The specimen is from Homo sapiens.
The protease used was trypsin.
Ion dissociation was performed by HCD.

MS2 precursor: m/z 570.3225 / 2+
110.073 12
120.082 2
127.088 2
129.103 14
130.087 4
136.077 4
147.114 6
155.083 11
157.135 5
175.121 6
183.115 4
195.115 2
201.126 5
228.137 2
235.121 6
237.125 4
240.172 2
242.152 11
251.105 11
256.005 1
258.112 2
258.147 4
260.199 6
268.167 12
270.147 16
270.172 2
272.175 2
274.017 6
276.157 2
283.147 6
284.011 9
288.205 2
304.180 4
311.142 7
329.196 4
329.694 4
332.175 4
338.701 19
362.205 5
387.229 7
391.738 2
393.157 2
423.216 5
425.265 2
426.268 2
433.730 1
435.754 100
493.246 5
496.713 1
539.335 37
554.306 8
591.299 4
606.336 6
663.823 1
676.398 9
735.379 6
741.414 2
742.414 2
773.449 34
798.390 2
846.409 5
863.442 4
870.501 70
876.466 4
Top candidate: (ac)-GGLPPHPLGPR
Estimated confidence: high
Mods: acetylation on the N-terminus | Bond coverage: 7 of 10 | Protein match: SH3 domain-binding protein 5-like (SH3BP5L, Q7L8J4) | Position in protein: 277-287 | Precursor neutral mass: 1138.630 Da | Order taken from the database: G1-L3, P7-L8
Assigned peaks: Imm-H at 110.073 | internal GP-CO at 127.088 | internal GP at 155.083 | y1 at 175.121 | internal PP at 195.115 | internal PH at 235.121 | a3 at 242.152 | internal GLP at 268.167 | b3 at 270.147 | y5^2 at 270.172 | y2 at 272.175 | y3 at 329.196 | internal PPH at 332.175 | y6^2 at 338.701 | y7^2 at 387.229 | y8^2 at 435.754 | y5 at 539.335 | y6 at 676.398 | y7 at 773.449 | y8 at 870.501